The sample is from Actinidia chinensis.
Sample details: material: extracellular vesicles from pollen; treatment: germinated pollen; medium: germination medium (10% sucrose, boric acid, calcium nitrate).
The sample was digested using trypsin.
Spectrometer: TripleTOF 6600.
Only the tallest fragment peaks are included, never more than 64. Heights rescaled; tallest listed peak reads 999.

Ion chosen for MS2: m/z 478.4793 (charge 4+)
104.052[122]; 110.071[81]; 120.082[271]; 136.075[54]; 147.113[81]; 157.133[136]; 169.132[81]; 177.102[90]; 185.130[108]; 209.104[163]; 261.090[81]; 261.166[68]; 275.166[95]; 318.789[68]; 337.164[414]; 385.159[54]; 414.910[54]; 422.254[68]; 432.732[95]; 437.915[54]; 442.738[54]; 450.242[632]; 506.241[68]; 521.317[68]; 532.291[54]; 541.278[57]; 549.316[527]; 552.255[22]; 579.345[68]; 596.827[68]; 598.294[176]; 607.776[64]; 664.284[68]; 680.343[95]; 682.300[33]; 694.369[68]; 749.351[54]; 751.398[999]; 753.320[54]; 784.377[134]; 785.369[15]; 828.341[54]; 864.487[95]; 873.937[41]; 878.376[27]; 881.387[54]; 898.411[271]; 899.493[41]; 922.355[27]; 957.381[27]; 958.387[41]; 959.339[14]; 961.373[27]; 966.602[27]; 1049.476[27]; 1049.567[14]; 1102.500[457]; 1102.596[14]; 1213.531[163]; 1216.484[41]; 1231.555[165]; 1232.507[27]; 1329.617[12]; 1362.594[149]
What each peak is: y1 (147.113), y2 (275.166), y4 (541.278), y5 (598.294), y6 (784.377), y7 (898.411), y9 (1102.500), y10 (1231.555), y11 (1362.594), b2 (209.104), b3 (337.164), b4 (450.242), b5 (549.316), b6 (680.343), y7-NH3 (881.387), y10-H2O (1213.531), y10-NH3++ (607.776), b5-NH3 (532.291), a4 (422.254), a5 (521.317), int(ME) (261.090), imm. M (104.052), imm. H (110.071), imm. F (120.082)
Possible sequences: {"AHQLVMEGFNWGHEQK": "99%"}
Modified residues: none
Calculated monoisotopic mass: 1909.8894 Da
Precursor error: -0.7 ppm
Matched intensity: 60%
Cleavages seen: 12 of 15
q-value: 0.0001
Neutral mass: 1909.888 Da